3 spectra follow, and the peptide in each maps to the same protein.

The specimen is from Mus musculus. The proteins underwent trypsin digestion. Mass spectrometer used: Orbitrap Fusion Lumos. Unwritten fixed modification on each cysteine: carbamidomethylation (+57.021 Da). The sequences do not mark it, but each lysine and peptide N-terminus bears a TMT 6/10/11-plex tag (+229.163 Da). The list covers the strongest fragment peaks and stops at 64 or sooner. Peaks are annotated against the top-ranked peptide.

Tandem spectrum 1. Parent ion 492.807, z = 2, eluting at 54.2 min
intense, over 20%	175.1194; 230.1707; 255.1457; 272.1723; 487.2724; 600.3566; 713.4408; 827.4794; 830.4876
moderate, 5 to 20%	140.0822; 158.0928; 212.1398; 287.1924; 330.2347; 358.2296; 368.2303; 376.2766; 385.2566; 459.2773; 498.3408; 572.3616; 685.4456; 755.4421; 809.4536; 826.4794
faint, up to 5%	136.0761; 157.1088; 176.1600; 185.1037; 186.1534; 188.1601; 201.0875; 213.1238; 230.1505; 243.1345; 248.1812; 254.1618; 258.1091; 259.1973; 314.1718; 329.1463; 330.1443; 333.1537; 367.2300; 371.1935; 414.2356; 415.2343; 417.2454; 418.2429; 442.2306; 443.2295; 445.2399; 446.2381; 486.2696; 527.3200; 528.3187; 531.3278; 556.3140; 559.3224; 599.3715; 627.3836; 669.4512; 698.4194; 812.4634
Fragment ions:
y1 +R	175.1194
y2 +P	272.1723
y3 +L	385.2566
y4 +I	498.3408
y5 +E	627.3836
y6 +A	698.4194
b1 +G	287.1924
b2 +A	358.2296
b3 +E	487.2724
b4 +I	600.3566
b5 +L	713.4408
y1-H2O	157.1088
y1-NH3	158.0928
y2-H2O	254.1618
y2-NH3	255.1457
y3-NH3	368.2303
a1	259.1973
a2	330.2347
a3	459.2773
a4	572.3616
a5	685.4456
internal AE	201.0875
internal EI	243.1345
internal AEI	314.1718
cleaved tag	230.1707
Peptide call: GAEILPR, 0.99

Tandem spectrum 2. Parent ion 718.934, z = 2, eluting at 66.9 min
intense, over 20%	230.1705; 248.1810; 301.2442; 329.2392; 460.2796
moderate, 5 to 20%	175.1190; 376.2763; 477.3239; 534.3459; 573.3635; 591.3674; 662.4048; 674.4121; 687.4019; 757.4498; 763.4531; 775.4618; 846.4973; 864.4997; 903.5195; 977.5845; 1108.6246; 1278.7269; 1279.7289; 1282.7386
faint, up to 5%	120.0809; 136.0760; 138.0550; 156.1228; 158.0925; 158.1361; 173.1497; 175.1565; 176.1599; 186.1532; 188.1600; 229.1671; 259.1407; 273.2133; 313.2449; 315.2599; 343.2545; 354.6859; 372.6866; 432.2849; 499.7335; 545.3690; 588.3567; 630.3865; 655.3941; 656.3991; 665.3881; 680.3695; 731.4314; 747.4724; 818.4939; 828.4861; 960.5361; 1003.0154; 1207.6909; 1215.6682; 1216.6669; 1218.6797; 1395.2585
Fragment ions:
y1 +K	376.2763
y2 +T	477.3239
y3 +G	534.3459
y4 +G	591.3674
y5 +A	662.4048
y6 +T	763.4531
y7 +T	864.4997
y8 +L	977.5845
y9 +M	1108.6246
b1 +V	329.2392
b2 +M	460.2796
b3 +L	573.3635
b4 +T	674.4121
b5 +T	775.4618
b6 +A	846.4973
b7 +G	903.5195
b8 +G	960.5361
b4-H2O	656.3991
b5-H2O	757.4498
b6-H2O	828.4861
a1	301.2442
a2	432.2849
a3	545.3690
cleaved tag	230.1705
Peptide call: VMLTTAGGTK, 0.99

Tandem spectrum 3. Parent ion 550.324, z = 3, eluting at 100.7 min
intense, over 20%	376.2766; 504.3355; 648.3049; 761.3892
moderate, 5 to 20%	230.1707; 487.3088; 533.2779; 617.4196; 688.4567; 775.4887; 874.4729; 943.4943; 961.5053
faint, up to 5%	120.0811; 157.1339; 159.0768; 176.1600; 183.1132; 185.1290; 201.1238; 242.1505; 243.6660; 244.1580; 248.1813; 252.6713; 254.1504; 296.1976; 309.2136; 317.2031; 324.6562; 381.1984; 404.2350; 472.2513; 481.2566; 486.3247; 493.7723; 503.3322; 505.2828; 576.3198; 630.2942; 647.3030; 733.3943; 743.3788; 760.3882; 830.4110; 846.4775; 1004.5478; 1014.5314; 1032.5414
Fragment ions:
y1 +K	376.2766
y2 +Q	504.3355
y2²⁺	252.6713
y3 +L	617.4196
y3²⁺	309.2136
y4 +A	688.4567
y5 +S	775.4887
b1 +S	317.2031
b2 +S	404.2350
b3 +E	533.2779
b4 +D	648.3049
b5 +L	761.3892
b6 +L	874.4729
b7 +S	961.5053
b8 +A	1032.5414
y2-H2O	486.3247
y2-NH3	487.3088
y2-NH3²⁺	244.1580
b4-H2O	630.2942
b5-H2O	743.3788
b7-H2O	943.4943
b8-H2O	1014.5314
a3	505.2828
a5	733.3943
a6	846.4775
a8	1004.5478
internal AL-CO	157.1339
internal SA	159.0768
internal LS-H2O	183.1132
internal AL	185.1290
internal LS	201.1238
internal LQ	242.1505
cleaved tag	230.1707
Peptide call: SSEDLLSALQK, 0.99

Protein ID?
Unconventional myosin-VI (Myo6, Q64331).

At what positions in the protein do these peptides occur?
VMLTTAGGTK (394-403), SSEDLLSALQK (905-915), GAEILPR (1218-1224).

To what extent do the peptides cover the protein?
That is 28 of 1262 residues, so 2%.